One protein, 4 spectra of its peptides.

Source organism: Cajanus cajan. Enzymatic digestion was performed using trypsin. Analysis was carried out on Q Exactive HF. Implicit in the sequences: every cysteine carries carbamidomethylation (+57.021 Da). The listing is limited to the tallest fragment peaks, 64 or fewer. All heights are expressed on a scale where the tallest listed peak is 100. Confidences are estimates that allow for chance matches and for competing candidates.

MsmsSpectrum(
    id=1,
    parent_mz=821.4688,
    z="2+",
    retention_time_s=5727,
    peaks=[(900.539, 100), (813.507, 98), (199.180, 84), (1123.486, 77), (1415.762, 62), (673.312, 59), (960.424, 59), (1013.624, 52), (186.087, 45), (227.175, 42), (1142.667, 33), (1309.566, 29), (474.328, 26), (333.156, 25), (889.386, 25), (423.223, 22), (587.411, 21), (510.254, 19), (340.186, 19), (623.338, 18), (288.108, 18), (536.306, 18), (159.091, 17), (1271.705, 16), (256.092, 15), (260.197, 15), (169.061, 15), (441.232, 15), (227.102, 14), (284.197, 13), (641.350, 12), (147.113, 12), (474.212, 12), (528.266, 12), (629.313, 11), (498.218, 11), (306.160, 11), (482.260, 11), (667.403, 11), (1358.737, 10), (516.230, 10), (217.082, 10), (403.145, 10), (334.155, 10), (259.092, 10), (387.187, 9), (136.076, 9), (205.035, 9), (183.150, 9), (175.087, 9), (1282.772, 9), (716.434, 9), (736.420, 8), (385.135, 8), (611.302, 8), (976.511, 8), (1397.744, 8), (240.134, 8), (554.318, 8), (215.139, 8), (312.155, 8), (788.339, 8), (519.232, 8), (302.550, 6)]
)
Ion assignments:
y1 +K: 147.113
y2 +L: 260.197
y4 +TI: 474.328
y5 +L: 587.411
y7 +PE: 813.507
y8 +S: 900.539
y9 +L: 1013.624
y10 +E: 1142.667
y11 +E: 1271.705
y12 +S: 1358.737
y13 +G: 1415.762
b2 +LL: 227.175
b3 +G: 284.197
b6 +SEE: 629.313
y13-H2O: 1397.744
b5-H2O: 482.260
b6-H2O: 611.302
a2: 199.180
internal LT: 215.139
internal SE: 217.082
internal PE: 227.102
internal EE: 259.092
internal PEL: 340.186
internal LGSE: 387.187
internal GSEE: 403.145
internal PELT: 441.232
internal PELTI: 554.318
internal PELTIL: 667.403
Putative peptide: LLGSEELSPELTILK
Estimated probability: 99%

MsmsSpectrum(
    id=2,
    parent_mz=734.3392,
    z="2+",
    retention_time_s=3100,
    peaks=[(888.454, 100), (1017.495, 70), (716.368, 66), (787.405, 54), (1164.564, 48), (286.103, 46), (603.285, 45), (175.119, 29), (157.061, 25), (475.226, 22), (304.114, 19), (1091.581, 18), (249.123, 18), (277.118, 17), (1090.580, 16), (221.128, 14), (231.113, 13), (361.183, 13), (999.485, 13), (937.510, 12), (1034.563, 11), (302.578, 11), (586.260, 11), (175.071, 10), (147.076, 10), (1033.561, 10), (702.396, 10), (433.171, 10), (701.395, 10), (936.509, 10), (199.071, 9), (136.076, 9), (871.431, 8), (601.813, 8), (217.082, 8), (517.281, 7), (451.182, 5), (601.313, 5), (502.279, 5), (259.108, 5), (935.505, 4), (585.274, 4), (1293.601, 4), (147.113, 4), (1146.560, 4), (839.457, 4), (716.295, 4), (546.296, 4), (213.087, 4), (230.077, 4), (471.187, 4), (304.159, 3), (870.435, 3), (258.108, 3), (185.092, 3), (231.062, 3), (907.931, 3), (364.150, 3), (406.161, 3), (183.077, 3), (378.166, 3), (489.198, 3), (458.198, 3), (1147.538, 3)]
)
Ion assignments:
y1 +R: 175.119
y2 +E: 304.159
y3 +G: 361.183
y4 +N: 475.226
y5 +Q: 603.285
y6 +I: 716.368
y7 +A: 787.405
y8 +T: 888.454
y9 +E: 1017.495
y10 +F: 1164.564
y11 +E: 1293.601
b2 +SS: 175.071
b3 +E: 304.114
b4 +F: 451.182
y4-NH3: 458.198
y5-H2O: 585.274
y5-NH3: 586.260
y8-H2O: 870.435
y8-NH3: 871.431
y9-H2O: 999.485
y10-H2O: 1146.560
y10-NH3: 1147.538
b2-H2O: 157.061
b3-H2O: 286.103
b4-H2O: 433.171
a2: 147.076
internal SE-H2O: 199.071
internal SE: 217.082
internal EF-CO: 249.123
internal EF-H2O: 259.108
internal EF: 277.118
internal SEF: 364.150
internal FET: 378.166
internal EFE: 406.161
Putative peptide: SSEFETAIQNGER
Estimated probability: 99%

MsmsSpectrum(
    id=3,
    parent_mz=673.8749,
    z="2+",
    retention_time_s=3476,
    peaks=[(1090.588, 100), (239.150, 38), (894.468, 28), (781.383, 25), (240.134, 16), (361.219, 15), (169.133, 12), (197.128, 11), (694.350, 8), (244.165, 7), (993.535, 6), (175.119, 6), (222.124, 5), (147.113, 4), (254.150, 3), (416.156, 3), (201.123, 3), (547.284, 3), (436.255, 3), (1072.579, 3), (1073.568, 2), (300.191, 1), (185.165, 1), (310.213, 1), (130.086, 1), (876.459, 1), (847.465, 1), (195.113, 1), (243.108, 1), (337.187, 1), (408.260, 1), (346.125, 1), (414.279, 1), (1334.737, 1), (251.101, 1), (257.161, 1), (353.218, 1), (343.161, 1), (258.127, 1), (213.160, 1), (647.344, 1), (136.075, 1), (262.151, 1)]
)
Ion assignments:
y1 +R: 175.119
y3 +SV: 361.219
y5 +AD: 547.284
y6 +F: 694.350
y7 +S: 781.383
y8 +I: 894.468
y9 +V: 993.535
y10 +P: 1090.588
b2 +QK: 257.161
b8²⁺: 436.255
b10 +DS: 1073.568
y8-H2O: 876.459
y10-H2O: 1072.579
b2-H2O: 239.150
b2-NH3: 240.134
b3-NH3: 337.187
internal PV-CO: 169.133
internal VI-CO: 185.165
internal PV: 197.128
internal IS: 201.123
internal VI: 213.160
internal VIS: 300.191
internal PVI: 310.213
Putative peptide: QKPVISFADSVR
Estimated probability: 99%

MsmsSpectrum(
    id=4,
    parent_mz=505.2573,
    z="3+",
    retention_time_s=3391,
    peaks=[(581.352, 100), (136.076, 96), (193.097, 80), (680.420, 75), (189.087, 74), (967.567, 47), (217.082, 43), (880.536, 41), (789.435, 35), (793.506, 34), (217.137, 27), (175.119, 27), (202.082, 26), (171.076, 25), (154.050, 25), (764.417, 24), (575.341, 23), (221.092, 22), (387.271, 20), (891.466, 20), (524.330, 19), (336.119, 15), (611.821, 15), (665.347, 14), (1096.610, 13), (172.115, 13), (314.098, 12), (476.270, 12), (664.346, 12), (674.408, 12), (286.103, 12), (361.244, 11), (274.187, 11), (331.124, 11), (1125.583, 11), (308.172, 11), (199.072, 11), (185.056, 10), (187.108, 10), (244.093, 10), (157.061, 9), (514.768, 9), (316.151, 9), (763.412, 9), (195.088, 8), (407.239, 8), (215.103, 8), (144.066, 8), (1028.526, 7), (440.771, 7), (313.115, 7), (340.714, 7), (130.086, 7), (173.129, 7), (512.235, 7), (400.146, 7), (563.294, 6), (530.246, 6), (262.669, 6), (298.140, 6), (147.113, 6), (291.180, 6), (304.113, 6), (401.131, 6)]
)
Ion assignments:
y1 +R: 175.119
y2 +V: 274.187
y3 +L: 387.271
y4 +H: 524.330
y4²⁺: 262.669
y5 +G: 581.352
y5²⁺: 291.180
y6 +V: 680.420
y6²⁺: 340.714
y7 +L: 793.506
y8 +S: 880.536
y8²⁺: 440.771
y9 +S: 967.567
y10 +E: 1096.610
b2 +SE: 217.082
b3 +S: 304.113
b2-H2O: 199.072
b3-H2O: 286.103
b4-H2O: 400.146
b4-NH3: 401.131
a2: 189.087
internal GH: 195.088
internal SN: 202.082
internal NE: 244.093
internal GHL: 308.172
internal ESN-H2O: 313.115
internal ESN: 331.124
internal LVGH: 407.239
Putative peptide: SESNESSLVGHLVR
Estimated probability: 99%

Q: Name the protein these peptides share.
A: Protein transport protein SEC31 (KK1_021583, A0A151TLT5).

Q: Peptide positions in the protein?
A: SESNESSLVGHLVR (107-120), QKPVISFADSVR (205-216), SSEFETAIQNGER (406-418), LLGSEELSPELTILK (709-723).

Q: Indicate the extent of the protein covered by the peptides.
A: 54/1065 residues (5%).